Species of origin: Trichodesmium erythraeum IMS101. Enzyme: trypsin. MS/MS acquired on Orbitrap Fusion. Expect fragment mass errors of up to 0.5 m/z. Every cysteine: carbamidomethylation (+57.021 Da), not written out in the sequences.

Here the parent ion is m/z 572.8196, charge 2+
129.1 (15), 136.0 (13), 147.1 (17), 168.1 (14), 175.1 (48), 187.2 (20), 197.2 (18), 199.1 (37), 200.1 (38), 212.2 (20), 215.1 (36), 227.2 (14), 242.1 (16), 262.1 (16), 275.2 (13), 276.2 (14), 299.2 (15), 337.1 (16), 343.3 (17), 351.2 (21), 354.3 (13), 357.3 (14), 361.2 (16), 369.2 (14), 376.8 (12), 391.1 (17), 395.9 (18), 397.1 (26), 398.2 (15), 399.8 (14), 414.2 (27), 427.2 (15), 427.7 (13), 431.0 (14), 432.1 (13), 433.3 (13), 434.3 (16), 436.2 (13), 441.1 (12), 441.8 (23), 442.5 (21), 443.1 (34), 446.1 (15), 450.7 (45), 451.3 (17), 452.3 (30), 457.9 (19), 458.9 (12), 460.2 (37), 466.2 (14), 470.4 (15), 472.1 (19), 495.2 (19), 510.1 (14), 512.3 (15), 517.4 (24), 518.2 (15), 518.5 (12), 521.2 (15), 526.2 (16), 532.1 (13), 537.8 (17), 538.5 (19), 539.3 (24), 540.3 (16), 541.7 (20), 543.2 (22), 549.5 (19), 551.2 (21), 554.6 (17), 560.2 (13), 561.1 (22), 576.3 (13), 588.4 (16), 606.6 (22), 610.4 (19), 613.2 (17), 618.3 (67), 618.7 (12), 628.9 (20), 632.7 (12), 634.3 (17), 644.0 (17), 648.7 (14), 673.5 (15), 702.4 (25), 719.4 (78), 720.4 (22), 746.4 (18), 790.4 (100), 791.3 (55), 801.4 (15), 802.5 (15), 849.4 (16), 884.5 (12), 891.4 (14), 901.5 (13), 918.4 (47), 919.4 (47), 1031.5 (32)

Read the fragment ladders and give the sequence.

The precursor ion (m/z 572.8196, charge 2+) has a neutral mass of 1143.625 Da.

y ladder, read from the C-terminal end, beginning with water plus a proton (19.018):
y1 175.1: +156.1 = R
y 361.2: +186.1 = a gap that may be W, or A + D, or E + G, or S + V (this step gives no order)
y 460.2: +99.0 = V
y 618.3: +158.1 = a gap that may be A + S, or G + T (this step gives no order)
y 719.4: +101.1 = T
y 790.4: +71.0 = A
y 918.4: +128.0 = K/Q
y 1031.5: +113.1 = L/I
Last y ion to whole peptide (MH+): 113.1 = L/I

Partial sequence: LL(K/Q)AT<gap 158.1>V<gap 186.1>R. Each L may be isoleucine.

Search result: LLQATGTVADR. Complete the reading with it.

The gap of 158.1 is GT, calculated 158.069.
The gap of 186.1 is AD, calculated 186.064.
The peptide's calculated mass is 1143.625 Da.

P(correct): 0.99
Interpreted peaks: 790.4 (y8), 719.4 (y7), 618.3 (y6), 791.3 (y8 M+1), 175.1 (y1), 918.4 (y9), 199.1 (a2), 460.2 (y4), 1031.5 (y10), 720.4 (y7 M+1), 361.2 (y3), 227.2 (b2)